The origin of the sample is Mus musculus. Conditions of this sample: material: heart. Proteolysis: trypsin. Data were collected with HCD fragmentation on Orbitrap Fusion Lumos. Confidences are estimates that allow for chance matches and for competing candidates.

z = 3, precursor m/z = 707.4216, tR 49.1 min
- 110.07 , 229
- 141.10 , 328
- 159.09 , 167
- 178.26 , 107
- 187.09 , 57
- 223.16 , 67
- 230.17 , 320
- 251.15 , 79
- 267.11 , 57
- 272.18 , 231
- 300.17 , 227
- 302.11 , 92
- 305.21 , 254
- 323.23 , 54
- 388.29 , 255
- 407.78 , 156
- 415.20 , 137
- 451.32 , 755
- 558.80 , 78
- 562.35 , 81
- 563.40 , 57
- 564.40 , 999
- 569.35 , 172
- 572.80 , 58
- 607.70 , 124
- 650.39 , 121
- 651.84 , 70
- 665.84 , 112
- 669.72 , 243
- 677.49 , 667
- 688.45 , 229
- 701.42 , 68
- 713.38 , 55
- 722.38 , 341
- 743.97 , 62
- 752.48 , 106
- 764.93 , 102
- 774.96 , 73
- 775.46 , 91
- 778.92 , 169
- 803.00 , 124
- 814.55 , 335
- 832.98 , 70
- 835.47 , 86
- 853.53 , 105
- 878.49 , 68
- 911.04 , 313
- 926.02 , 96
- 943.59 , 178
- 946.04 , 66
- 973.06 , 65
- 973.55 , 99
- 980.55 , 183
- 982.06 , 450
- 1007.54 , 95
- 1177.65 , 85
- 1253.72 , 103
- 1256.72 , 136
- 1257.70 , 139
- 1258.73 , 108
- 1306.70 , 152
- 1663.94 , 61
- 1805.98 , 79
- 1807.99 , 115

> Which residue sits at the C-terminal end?
Residue: lysine (K).

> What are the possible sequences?
IWDTTQK[TMTpro]EHLLK[TMTpro] [0.99]

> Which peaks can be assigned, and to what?
110.07 [Imm-H]; 159.09 [Imm-W]; 223.16 [int. HL-28]; 251.15 [int. HL]; 267.11 [int. EH]; 272.18 [a2]; 300.17 [b2]; 302.11 [int. WD]; 305.21 [tag ion]; 407.78 [y4(2+)]; 415.20 [b3]; 451.32 [y1]; 562.35 [int. K[TMTpro]E]; 564.40 [y2]; 569.35 [y9(3+)]; 607.70 [y10(3+)]; 669.72 [y11(3+)]; 677.49 [y3]; 688.45 [y6(2+)]; 701.42 [p-18(3+)]; 713.38 [b9-18(2+)]; 722.38 [b9(2+)]; 743.97 [y7-17(2+)]; 752.48 [y7(2+)]; 778.92 [b10(2+)]; 803.00 [y8(2+)]; 814.55 [y4]; 835.47 [b11(2+)]; 853.53 [y9(2+)]; 911.04 [y10(2+)]; 943.59 [y5]; 1177.65 [b7]; 1306.70 [b8]